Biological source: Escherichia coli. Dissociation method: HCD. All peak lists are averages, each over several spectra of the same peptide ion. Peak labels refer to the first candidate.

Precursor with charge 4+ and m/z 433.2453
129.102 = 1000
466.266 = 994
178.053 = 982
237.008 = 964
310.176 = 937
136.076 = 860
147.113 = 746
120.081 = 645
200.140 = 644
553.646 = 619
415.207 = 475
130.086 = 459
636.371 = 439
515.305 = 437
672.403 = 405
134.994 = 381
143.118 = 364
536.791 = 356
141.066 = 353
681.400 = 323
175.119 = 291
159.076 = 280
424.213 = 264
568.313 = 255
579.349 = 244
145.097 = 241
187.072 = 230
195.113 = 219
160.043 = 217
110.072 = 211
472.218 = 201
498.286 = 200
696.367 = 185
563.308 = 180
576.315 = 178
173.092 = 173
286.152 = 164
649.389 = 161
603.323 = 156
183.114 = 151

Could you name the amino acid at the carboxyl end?
Lysine (K).

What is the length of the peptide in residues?
16 residues in total.

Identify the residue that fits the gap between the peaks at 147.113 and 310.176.
The difference is 163.063, which corresponds to tyrosine (Y), residue mass 163.063.

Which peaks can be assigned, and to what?
147.113,y1
310.176,y2
466.266,y4
579.349,y5
636.371,y6
515.305,y14(3+)
553.646,y15(3+)
187.072,b2
472.218,b4
576.315,b11(2+)
129.102,y1-H2O
130.086,y1-NH3
159.076,a2
136.076,Imm-Y

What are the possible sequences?
ADERPGKINLGIGVYK
Match confidence: 0.99
Next best: none in contention

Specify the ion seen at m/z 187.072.
mz=187.072; ion=b2; description=the first 2 residues (AD), charge 1+

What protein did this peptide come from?
Aspartate aminotransferase (aspC, P00509), residues 22 to 37.

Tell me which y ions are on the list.
y1, y2, y4, y5, y6, y14 and y15.